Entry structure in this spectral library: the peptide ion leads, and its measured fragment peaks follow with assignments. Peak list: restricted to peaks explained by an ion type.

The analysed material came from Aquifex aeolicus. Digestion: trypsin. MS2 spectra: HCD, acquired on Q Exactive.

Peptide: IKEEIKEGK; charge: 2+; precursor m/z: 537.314
BEGIN PEAKS
    204.135,1517 (y2)
    225.160,293 (b2-NH3)
    242.186,2055 (b2)
    259.092,568 (internal-EE)
    315.167,565 (y3-H2O)
    333.177,912 (y3)
    371.228,890 (b3)
    372.177,270 (internal-EEI)
    461.274,1266 (y4)
    471.767,743 (y8-H2O 2+)
    472.262,959 (y8-NH3 2+)
    480.772,4807 (y8 2+)
    482.261,345 (b4-H2O)
    500.272,687 (b4)
    528.313,538 (precursor-H2O 2+)
    574.356,1218 (y5)
    685.389,481 (y6-H2O)
    703.399,1863 (y6)
    814.430,2063 (y7-H2O)
    832.441,9999 (y7)
    960.534,1589 (y8)
END PEAKS
Chance of being right: 99%

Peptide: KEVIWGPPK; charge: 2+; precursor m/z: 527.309
BEGIN PEAKS
    244.165,5123 (y2)
    341.219,9999 (y3)
    357.213,5398 (b3)
    398.239,8160 (y4)
    796.465,6508 (y7)
END PEAKS
Chance of being right: 99%

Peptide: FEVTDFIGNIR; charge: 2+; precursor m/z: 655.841
BEGIN PEAKS
    173.128,473 (internal-VT-CO)
    175.119,865 (y1)
    183.113,275 (internal-VT-H2O)
    201.123,912 (internal-VT)
    211.107,104 (internal-EV-H2O)
    217.082,146 (internal-TD)
    229.118,158 (internal-EV)
    233.165,248 (internal-FI-CO)
    249.123,6777 (a2)
    261.160,154 (internal-FI)
    263.102,140 (internal-DF)
    277.118,9999 (b2)
    285.155,116 (internal-IGN)
    288.203,292 (y2)
    298.140,327 (internal-VTD-H2O)
    316.149,355 (internal-VTD)
    364.149,392 (internal-TDF)
    376.186,918 (b3)
    385.221,157 (y3-NH3)
    402.242,407 (y3)
    442.240,204 (y4-NH3)
    459.267,3589 (y4)
    463.220,115 (internal-VTDF)
    477.235,313 (b4)
    508.780,170 (y9-H2O 2+)
    555.322,124 (y5-NH3)
    572.351,2407 (y5)
    574.249,266 (b5-H2O)
    592.258,171 (b5)
    702.391,140 (y6-NH3)
    719.419,4370 (y6)
    817.416,113 (y7-NH3)
    834.445,4416 (y7)
    917.476,246 (y8-H2O)
    935.493,9560 (y8)
    1016.553,287 (y9-H2O)
    1017.542,201 (y9-NH3)
    1034.561,6699 (y9)
    1145.597,383 (y10-H2O)
    1163.603,782 (y10)
END PEAKS
Chance of being right: 99%

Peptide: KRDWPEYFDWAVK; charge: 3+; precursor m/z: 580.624
BEGIN PEAKS
    159.091,8607 (Imm-W)
    342.184,4160 (b5 2+)
    406.706,4880 (b6 2+)
    479.228,5046 (b7-H2O 2+)
    586.312,5525 (b4)
    618.319,5779 (y5)
    765.390,9999 (y6)
    797.384,8618 (b12 2+)
    812.415,4141 (b6)
    928.464,7020 (y7)
END PEAKS
Chance of being right: 95%

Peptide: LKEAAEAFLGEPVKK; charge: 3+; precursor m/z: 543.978
BEGIN PEAKS
    159.077,502 (internal-GE-CO)
    169.060,403 (internal-GE-H2O)
    169.134,590 (internal-PV-CO)
    173.093,375 (internal-EA-CO)
    183.076,248 (internal-EA-H2O)
    187.072,226 (internal-GE)
    197.129,825 (internal-PV)
    201.087,1181 (internal-EA)
    225.159,245 (b2-NH3)
    242.186,869 (b2)
    257.198,352 (y2-H2O)
    272.124,1410 (internal-EAA)
    275.207,1417 (y2)
    284.124,549 (internal-GEP)
    321.675,286 (b6 2+)
    325.223,1350 (internal-PVK)
    357.193,340 (b7 2+)
    371.230,309 (b3)
    374.278,253 (y3)
    383.195,532 (internal-GEPV)
    385.744,456 (y7 2+)
    401.166,623 (internal-EAAE)
    459.278,654 (y8 2+)
    471.329,4592 (y4)
    494.792,534 (y9 2+)
    496.270,305 (b5-NH3)
    506.284,501 (y14 3+)
    513.302,526 (b5)
    582.362,416 (y5-H2O)
    594.833,326 (y11 2+)
    600.379,612 (y5)
    630.357,687 (y12 2+)
    642.349,818 (b6)
    657.393,9999 (y6)
    685.867,548 (y13-H2O 2+)
    694.875,878 (y13 2+)
    695.372,1117 (b7-H2O)
    713.383,3886 (b7)
    758.924,1067 (y14 2+)
    770.477,4572 (y7)
    832.457,304 (a8)
    842.437,461 (b8-H2O)
    860.451,3530 (b8)
    917.552,1881 (y8)
    988.584,870 (y9)
END PEAKS
Chance of being right: 99%